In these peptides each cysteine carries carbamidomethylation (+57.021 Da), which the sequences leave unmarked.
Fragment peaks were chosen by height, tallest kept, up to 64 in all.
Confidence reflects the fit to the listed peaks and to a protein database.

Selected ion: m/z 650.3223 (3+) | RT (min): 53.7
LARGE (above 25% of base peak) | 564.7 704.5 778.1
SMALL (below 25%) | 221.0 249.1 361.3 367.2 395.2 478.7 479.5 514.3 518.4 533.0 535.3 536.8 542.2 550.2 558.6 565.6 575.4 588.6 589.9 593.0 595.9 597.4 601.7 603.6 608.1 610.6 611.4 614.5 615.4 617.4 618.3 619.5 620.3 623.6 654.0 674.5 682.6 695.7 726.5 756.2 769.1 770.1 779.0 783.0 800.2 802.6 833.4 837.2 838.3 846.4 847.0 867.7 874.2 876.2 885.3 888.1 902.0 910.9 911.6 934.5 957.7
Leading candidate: GAEHFTIELTEENFRR (0.99)
Elemental formula: C85H129N25O28
Theoretical neutral mass: 1947.9439 Da
Precursor mass error: +0.6 ppm
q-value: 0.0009
Measured neutral mass: 1947.945 Da
Peaks accounted for: [(778.1, "y12²⁺"), (704.5, "y11²⁺"), (564.7, "y13³⁺"), (601.7, "y14-H2O³⁺"), (846.4, "y13²⁺"), (558.6, "y13-H2O³⁺"), (769.1, "y12-H2O²⁺"), (533.0, "y8²⁺"), (597.4, "y9²⁺"), (542.2, "b5"), (910.9, "y14²⁺"), (654.0, "y10²⁺"), (756.2, "b7"), (395.2, "b4"), (885.3, "b8")]

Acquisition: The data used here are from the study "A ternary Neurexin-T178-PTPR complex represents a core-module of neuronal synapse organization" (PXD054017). Organisms in this study: Mus musculus and Rattus norvegicus. Recorded for this sample: material: brain membrane fraction; treatment: affinity purification with anti-NXPH1; method: Orbitrap Elite, CID top10. Protein cleavage by trypsin. Fragmentation type: CID. Fragments were measured at unit resolution, so match them within 0.5 m/z.